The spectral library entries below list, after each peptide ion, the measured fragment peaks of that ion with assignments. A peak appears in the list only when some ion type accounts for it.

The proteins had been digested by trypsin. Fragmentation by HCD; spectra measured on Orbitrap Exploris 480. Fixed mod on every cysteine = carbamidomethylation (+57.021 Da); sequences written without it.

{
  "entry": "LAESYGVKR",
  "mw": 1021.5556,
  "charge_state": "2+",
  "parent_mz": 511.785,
  "mass_to_charge": [102.055,157.134,173.092,175.119,185.128,201.085,303.177,314.169,355.202,401.202,410.716,419.725,455.243,459.303,503.266,622.365,709.399,820.437,838.440,909.480],
  "y": [13,100,7,39,75,7,6,7,7,8,20,15,25,27,6,21,57,7,76,46],
  "ion": ["imm E","a2","int(AE-CO)","y1","b2","int(AE)","y5-NH3++","b3","y6++","b4","y7-H2O++","y7++","y8++","y4","precursor-NH3++","y5","y6","y7-H2O","y7","y8"]
}
Assignment confidence: high

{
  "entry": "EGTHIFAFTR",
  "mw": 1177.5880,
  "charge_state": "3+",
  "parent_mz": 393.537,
  "mass_to_charge": [102.055,110.071,120.081,158.092,175.119,233.165,259.140,261.158,276.166,407.166,423.234,494.271,520.251,641.339,667.320,738.357],
  "y": [4,22,100,3,17,13,5,5,23,22,36,27,28,8,17,6],
  "ion": ["a1","imm H","imm F","y1-NH3","y1","int(IF-CO)","y2-NH3","int(IF)","y2","b4-H2O","y3","y4","b5-H2O","y5","b6-H2O","b7-H2O"]
}
Assignment confidence: high